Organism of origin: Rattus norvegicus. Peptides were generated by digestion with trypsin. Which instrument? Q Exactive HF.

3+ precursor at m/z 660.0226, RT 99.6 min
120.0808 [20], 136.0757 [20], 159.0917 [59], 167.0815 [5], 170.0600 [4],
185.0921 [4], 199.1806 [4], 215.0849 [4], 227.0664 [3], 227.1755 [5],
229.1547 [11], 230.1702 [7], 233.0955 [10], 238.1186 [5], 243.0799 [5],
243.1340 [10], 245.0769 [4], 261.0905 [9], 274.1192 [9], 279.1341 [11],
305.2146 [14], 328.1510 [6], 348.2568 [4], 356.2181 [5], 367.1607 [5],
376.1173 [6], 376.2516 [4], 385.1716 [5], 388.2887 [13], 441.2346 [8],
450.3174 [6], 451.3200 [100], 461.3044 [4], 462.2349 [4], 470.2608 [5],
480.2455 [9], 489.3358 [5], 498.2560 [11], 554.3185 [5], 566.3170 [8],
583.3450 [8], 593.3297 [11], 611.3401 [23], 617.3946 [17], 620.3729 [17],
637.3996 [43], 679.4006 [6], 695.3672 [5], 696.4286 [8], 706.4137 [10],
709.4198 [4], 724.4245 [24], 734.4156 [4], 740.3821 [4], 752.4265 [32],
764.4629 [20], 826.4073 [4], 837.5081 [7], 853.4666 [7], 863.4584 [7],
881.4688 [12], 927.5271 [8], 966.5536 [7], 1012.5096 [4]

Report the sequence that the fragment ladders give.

The 3+ precursor ion, m/z 660.0226, has neutral mass 1977.046 Da.

y ions: C-terminus first, starting mass water plus a proton (19.018):
y1 451.3200: +432.3022 = K(+304.21)
y2 637.3996: +186.0796 = W
y3 752.4265: +115.0269 = D
y4 881.4688: +129.0423 = E
y5 1012.5096: +131.0408 = M
Delta (MH+ - last y): 965.54 = an open gap

b ladder (N-terminus first), start = proton (1.007):
b? 498.2560: +497.2487 = an open gap
b? 611.3401: +113.0841 = L/I
b? 724.4245: +113.0844 = L/I
b? 837.5081: +113.0836 = L/I
b? 966.5536: +129.0455 = E

Sequence with mass gaps: [gap 497.2487]LLLEMEDWK[+304.2071]. L is written for L/I.

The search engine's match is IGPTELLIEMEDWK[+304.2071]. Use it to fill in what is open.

- IGPTE: calculated 497.249, observed 497.2487
Whole peptide: calculated 1977.045 Da, measured 1977.046.

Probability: 0.99
Annotated peaks:
y1 451.3200
W immonium 159.0917
y2 637.3996
y3 752.4265
b7 724.4245
b6 611.3401
y2-17 620.3729
intact tag 305.2146
y4 881.4688
b6-18 593.3297
b5 498.2560
b7-18 706.4137
internal EL 243.1340
internal EM-28 233.0955
b5-18 480.2455
internal EM 261.0905
a7 696.4286
a6 583.3450
y4^2 441.2346
b8 837.5081
b9 966.5536
y4-18 863.4584
internal PTE 328.1510
internal MED 376.1173
internal ELL 356.2181
internal PTELL 554.3185
internal EM-18 243.0799
a5 470.2608
internal GPTE 385.1716
internal LL 227.1755
y5 1012.5096
y3-18 734.4156
internal ED 245.0769
internal LL-28 199.1806
internal ED-18 227.0664